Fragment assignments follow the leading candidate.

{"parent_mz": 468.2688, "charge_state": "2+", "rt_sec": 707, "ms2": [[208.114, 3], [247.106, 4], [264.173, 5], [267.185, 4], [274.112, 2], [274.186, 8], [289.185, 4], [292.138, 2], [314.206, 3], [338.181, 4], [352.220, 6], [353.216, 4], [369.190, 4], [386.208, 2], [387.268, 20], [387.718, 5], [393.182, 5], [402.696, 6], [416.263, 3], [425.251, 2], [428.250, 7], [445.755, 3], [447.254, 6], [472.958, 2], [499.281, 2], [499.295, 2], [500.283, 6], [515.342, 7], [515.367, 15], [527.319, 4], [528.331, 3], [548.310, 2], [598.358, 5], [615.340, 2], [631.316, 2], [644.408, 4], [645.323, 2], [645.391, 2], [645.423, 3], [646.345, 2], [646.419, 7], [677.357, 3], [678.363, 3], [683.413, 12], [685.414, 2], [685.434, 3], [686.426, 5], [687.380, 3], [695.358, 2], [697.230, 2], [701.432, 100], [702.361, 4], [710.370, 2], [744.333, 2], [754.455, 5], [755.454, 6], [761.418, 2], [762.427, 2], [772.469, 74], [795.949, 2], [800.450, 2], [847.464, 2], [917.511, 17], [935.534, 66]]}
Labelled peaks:
y2 +VR: 274.186
y3 +I: 387.268
y4 +K: 515.367
y5 +E: 644.408
y6 +G: 701.432
y7 +A: 772.469
b7: 761.418
y6-H2O: 683.413
y7-H2O: 754.455
y7-NH3: 755.454
b6-NH3: 645.323
precursor: 935.534
internal-GEKI: 428.250
ID: YAGEKIVR
Match probability: 0.99
Mods: none; Formula: C42H70N12O12; Error: -0.6 ppm; Cleavages seen: 7 of 7; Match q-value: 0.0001; Source protein: Large ribosomal subunit protein uL6 (rplF, Q57CS3); Measured neutral mass: 934.523 Da

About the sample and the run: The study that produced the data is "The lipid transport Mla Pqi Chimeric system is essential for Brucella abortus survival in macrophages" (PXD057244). Source organism: Brucella abortus. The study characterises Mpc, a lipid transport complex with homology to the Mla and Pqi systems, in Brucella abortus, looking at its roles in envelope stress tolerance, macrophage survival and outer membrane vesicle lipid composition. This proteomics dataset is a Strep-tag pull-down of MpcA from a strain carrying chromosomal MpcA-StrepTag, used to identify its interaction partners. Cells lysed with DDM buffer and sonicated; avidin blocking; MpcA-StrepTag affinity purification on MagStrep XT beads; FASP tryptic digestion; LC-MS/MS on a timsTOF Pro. The sample: material: cell lysate; extract: Strep-tag affinity pull-down of MpcA (MagStrep XT beads). Enzymatic digestion was performed using trypsin. Spectra were acquired on timsTOF Pro.